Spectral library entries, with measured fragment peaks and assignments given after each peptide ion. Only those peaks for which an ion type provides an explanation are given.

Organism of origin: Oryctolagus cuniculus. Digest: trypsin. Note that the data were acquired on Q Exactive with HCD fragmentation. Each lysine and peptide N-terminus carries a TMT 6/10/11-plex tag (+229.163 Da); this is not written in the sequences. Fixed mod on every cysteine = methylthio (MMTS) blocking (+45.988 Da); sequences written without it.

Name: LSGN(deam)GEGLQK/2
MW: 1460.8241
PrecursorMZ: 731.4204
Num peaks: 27
101.0713 2 imm Q
230.1701 100 tag ion
302.0960 1 int. N(deam)GE
315.2592 19 a1
343.2540 23 b1
376.2756 25 y1
402.2923 4 a2
430.2858 12 b2
487.3070 11 b3
504.3337 15 y2
602.3344 59 b4
617.4199 5 y3
659.3582 3 b5
674.4387 12 y4
722.4150 4 precursor-H2O^2
760.4008 5 a6
788.3980 7 b6
842.4924 2 y6-H2O
845.4185 8 b7
860.5045 42 y6
930.5079 5 a8
958.5032 9 b8
975.5285 7 y7
1032.5530 5 y8
1058.5699 2 a9
1086.5585 4 b9
1119.5853 12 y9
Chance of being right: 99%

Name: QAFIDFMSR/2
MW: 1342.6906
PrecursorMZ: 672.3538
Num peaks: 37
104.0532 20 imm M
112.0870 13 imm R-NH3
120.0809 85 imm F
158.0921 22 y1-NH3
175.1187 73 y1
191.1176 4 int. AF-CO
219.0797 6 int. MS
219.1124 11 int. AF
229.1183 7 int. ID
230.1698 75 tag ion
235.1075 4 int. DF-CO
245.1238 34 y2-NH3
251.1210 11 int. FM-CO
261.1596 4 int. FI
262.1503 11 y2
263.1018 10 int. DF
279.1156 7 int. FM
330.2329 31 a1
332.1966 4 int. AFI
358.2277 49 b1
376.1634 13 y3-NH3
376.1865 15 int. FID
393.1901 7 y3
401.2708 10 a2
429.2650 34 b2
447.2231 6 int. AFID
540.2593 100 y4
548.3389 9 a3
576.3340 48 b3
655.2858 8 y5
689.4157 13 b4
804.4443 78 b5
915.4334 10 y7
923.5168 4 a6
951.5150 16 b6
986.4762 20 y8
1082.5548 6 b7
Chance of being right: 99%